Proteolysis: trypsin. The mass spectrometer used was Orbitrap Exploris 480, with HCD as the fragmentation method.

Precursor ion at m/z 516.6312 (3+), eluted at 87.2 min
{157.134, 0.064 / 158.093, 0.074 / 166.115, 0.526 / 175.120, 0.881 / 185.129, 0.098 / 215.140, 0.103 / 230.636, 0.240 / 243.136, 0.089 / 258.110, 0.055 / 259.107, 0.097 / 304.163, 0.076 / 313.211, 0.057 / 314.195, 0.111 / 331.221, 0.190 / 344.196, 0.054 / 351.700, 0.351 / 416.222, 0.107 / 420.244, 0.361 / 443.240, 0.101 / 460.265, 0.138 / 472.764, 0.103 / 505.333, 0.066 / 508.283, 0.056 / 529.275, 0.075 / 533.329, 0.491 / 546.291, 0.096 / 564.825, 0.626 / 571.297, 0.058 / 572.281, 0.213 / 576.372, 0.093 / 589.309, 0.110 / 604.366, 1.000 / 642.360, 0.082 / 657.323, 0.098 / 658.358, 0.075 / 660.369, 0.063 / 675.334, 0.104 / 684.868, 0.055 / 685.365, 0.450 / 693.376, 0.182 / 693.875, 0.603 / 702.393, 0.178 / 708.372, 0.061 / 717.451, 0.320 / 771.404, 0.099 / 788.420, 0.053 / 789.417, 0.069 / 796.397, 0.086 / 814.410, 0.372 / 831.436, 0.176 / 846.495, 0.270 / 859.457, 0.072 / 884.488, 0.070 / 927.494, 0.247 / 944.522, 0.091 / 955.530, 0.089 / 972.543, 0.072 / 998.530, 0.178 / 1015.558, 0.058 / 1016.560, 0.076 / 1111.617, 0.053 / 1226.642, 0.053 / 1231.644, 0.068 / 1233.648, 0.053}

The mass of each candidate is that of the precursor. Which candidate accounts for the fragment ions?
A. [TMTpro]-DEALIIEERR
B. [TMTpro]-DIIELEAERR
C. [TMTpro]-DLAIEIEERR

Choice C, [TMTpro]-DLAIEIEERR.

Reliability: high, 99%
Interpreted peaks: int LA-CO = 157.13, y1-NH3 = 158.09, y2^2 = 166.12, y1 = 175.12, int LA = 185.13, int IE-CO = 215.14, y3^2 = 230.64, int IE = 243.14, y2-H2O = 313.21, y2-NH3 = 314.20, y2 = 331.22, y5^2 = 351.70, y6^2 = 416.22, b1 = 420.24, y3-NH3 = 443.24, y3 = 460.27, y7^2 = 472.76, a2 = 505.33, y8^2 = 508.28, b2 = 533.33, y9^2 = 564.83, y4-H2O = 571.30, y4-NH3 = 572.28, a3 = 576.37, y4 = 589.31, b3 = 604.37, y5-NH3 = 685.37, y5 = 702.39, b4 = 717.45, y6-NH3 = 814.41, y6 = 831.44, b5 = 846.50, y7-NH3 = 927.49, y7 = 944.52, y8-NH3 = 998.53, y8 = 1015.56, y9-NH3 = 1111.62